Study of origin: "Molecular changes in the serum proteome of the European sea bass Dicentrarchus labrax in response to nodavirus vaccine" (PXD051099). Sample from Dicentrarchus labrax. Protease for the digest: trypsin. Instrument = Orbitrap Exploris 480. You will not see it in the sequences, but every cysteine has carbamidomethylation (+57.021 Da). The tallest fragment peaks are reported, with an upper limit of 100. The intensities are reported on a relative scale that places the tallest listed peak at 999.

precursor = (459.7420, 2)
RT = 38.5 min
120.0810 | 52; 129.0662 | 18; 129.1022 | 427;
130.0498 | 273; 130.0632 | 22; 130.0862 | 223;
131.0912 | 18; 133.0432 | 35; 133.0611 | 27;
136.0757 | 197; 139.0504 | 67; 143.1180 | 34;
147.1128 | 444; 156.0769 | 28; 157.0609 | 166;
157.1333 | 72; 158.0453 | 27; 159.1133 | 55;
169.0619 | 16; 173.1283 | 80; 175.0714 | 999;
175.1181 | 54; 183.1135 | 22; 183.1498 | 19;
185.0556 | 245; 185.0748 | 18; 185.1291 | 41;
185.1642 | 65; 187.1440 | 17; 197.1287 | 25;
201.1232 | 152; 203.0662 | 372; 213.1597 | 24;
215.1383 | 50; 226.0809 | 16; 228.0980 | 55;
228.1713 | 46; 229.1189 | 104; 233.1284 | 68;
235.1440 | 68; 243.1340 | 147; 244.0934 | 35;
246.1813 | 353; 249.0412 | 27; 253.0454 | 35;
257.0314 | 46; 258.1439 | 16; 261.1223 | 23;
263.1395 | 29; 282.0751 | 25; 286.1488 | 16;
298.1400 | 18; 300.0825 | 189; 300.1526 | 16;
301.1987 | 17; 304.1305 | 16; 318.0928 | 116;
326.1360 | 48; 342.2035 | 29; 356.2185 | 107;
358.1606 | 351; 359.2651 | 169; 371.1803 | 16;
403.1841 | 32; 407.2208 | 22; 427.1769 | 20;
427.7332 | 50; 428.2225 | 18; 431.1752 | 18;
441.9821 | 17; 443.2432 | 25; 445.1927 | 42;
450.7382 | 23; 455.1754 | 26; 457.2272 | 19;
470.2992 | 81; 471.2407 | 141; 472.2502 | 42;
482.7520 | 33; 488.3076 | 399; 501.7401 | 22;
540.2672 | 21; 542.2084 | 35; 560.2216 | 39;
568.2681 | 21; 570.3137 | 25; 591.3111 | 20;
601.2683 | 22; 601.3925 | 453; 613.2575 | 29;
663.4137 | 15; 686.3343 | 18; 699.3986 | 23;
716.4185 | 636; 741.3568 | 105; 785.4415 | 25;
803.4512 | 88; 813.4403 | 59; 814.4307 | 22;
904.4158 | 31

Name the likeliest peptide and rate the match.
DSDIEIVK (near certain)

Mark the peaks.
129.10 y(1)-H2O
130.09 y(1)-NH3
131.09 y(1)-NH3 iso1
147.11 y(1)
175.07 a(2)
185.06 b(2)-H2O
185.16 internal IV-CO
201.12 internal DI-CO
203.07 b(2)
213.16 internal IV
215.14 internal IE-CO
228.17 y(2)-H2O
229.12 internal DI
243.13 internal IE
246.18 y(2)
300.08 b(3)-H2O
301.20 y(5) 2+
318.09 b(3)
342.20 internal EIV
356.22 internal IEI
358.16 internal DIE
359.27 y(3)
403.18 a(4)
431.18 b(4)
445.19 internal SDIE
450.74 precursor-H2O 2+
470.30 y(4)-H2O
488.31 y(4)
542.21 b(5)-H2O
560.22 b(5)
601.39 y(5)
699.40 y(6)-NH3
716.42 y(6)
785.44 y(7)-H2O
803.45 y(7)